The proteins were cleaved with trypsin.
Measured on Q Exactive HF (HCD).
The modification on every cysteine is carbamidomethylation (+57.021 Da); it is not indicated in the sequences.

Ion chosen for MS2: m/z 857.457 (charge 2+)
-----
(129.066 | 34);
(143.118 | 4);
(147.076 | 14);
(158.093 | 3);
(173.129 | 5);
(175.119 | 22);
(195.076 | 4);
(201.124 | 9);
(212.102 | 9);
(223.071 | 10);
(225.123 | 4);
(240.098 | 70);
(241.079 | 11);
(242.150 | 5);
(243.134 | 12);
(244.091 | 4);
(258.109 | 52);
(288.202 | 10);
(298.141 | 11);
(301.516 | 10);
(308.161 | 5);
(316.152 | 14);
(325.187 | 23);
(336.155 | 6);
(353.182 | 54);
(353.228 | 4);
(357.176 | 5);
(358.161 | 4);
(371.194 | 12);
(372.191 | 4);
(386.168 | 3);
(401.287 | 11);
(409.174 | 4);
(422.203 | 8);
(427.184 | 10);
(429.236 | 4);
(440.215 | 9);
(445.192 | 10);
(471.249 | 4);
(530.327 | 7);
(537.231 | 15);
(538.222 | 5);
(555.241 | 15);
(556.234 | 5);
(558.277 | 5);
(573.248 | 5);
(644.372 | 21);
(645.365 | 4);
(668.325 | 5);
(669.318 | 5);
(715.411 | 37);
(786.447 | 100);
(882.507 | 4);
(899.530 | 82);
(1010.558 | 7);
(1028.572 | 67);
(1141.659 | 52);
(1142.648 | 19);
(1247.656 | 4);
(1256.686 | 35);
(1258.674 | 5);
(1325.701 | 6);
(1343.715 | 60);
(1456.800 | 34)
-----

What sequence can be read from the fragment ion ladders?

The neutral mass calculated from the precursor m/z 857.457 and charge 2+ is 1712.899 Da.

Reading from the C-terminal end, the y series starts at water plus a proton (19.018):
y1 175.119: +156.101 = R
y2 288.202: +113.083 = L/I
y3 401.287: +113.085 = L/I
y4 530.327: +129.040 = E
y5 644.372: +114.045 = N
y6 715.411: +71.039 = A
y7 786.447: +71.036 = A
y8 899.530: +113.083 = L/I
y9 1028.572: +129.042 = E
y10 1141.659: +113.087 = L/I
y11 1256.686: +115.027 = D
y12 1343.715: +87.029 = S
y13 1456.800: +113.085 = L/I
Difference between MH+ and the last y ion: 257.11 = maybe A + W, or E + Q; order not shown

b ions, from the N-terminus, starting at a proton (1.007):
b2 258.109: +257.102 = maybe A + W, or C(+57.02) + P, or E + Q; order not shown
b3 371.194: +113.085 = L/I
b5 573.248: +202.054 = maybe D + S; order not shown

What the steps support is [257.102 Da]LSDLELAANELLR; they leave the rest open. L stands for leucine or isoleucine, which have the same mass.

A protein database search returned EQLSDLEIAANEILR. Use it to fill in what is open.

- EQ: calculated 257.101, observed 257.102
Whole peptide: calculated 1712.894 Da, measured 1712.899.

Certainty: 0.99
Assigned peaks: y1-NH3 (158.093), LS-CO internal (173.129), y1 (175.119), LS internal (201.124), LE-H2O internal (225.123), b2-H2O (240.098), b2-NH3 (241.079), QL internal (242.150), LE internal (243.134), NE internal (244.091), b2 (258.109), y2 (288.202), LSD-H2O internal (298.141), LSD internal (316.152), b3-H2O (353.182), NEI internal (357.176), DLE internal (358.161), b3 (371.194), AANE internal (386.168), y3 (401.287), LSDL internal (429.236), b4-H2O (440.215), SDLE internal (445.192), DLEI internal (471.249), y4 (530.327), b5-H2O (555.241), b5 (573.248), y5 (644.372), b6-H2O (668.325), y6 (715.411), y7 (786.447), y8-NH3 (882.507), y8 (899.530), y9-H2O (1010.558), y9 (1028.572), y10 (1141.659), y11 (1256.686), y12-H2O (1325.701), y12 (1343.715), y13 (1456.800)